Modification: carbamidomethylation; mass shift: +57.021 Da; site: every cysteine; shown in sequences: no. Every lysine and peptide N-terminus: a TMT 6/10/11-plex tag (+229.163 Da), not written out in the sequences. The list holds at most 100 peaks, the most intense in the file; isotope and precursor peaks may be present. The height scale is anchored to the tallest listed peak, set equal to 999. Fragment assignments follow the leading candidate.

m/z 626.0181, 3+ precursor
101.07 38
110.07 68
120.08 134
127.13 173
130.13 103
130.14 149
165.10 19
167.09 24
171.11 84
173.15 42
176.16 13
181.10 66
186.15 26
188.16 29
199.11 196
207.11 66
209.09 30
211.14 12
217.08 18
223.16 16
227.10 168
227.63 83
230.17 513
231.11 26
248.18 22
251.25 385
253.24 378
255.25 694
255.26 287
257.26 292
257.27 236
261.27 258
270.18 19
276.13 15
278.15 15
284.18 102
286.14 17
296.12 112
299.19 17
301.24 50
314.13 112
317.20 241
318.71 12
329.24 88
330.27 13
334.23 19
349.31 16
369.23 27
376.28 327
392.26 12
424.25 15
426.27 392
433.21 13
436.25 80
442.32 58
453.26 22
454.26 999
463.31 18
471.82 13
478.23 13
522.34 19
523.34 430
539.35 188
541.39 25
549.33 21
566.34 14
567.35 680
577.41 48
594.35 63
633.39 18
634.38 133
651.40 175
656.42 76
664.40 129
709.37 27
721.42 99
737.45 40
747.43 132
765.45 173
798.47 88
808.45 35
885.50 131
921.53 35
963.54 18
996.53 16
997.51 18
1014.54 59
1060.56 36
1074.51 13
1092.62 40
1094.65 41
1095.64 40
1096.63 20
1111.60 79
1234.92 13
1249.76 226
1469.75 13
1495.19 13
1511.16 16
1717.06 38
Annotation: 376.28: y1 +K; 523.34: y2 +F; 651.40: y3 +Q; 798.47: y4 +F; 885.50: y5 +S; 1014.54: y6 +E; 1111.60: y7 +P; 317.20: b1 +S; 454.26: b2 +H; 227.63: b2^2; 567.35: b3 +L; 284.18: b3^2; 664.40: b4 +P; 765.45: b5 +T; 633.39: y3-H2O; 634.38: y3-NH3; 996.53: y6-H2O; 997.51: y6-NH3; 436.25: b2-H2O; 549.33: b3-H2O; 747.43: b5-H2O; 1060.56: b8-H2O; 426.27: a2; 539.35: a3; 737.45: a5; 171.11: int(PT-CO); 181.10: int(PT-H2O); 199.11: int(PT); 209.09: int(PE-H2O); 211.14: int(LP); 217.08: int(ES); 227.10: int(PE); 276.13: int(FQ); 296.12: int(PES-H2O); 314.13: int(PES); 101.07: Q immonium; 110.07: H immonium; 120.08: F immonium; 230.17: whole tag; 127.13: reporter ion; 130.13: reporter ion; 130.14: reporter ion
Candidates, best first:
1) SHLPTPESFQFK (prob. 99%)
Molecular formula: C82[13C]8H136N18[15N]2O23; Mass error: +1.5 ppm; Backbone bonds with an ion: 11 of 11; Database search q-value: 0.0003; Neutral mass: 1875.032 Da

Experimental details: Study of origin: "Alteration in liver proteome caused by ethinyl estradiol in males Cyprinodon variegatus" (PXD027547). The specimen is from Cyprinodon variegatus. For digestion, trypsin was used. The instrument used was LTQ Orbitrap Elite.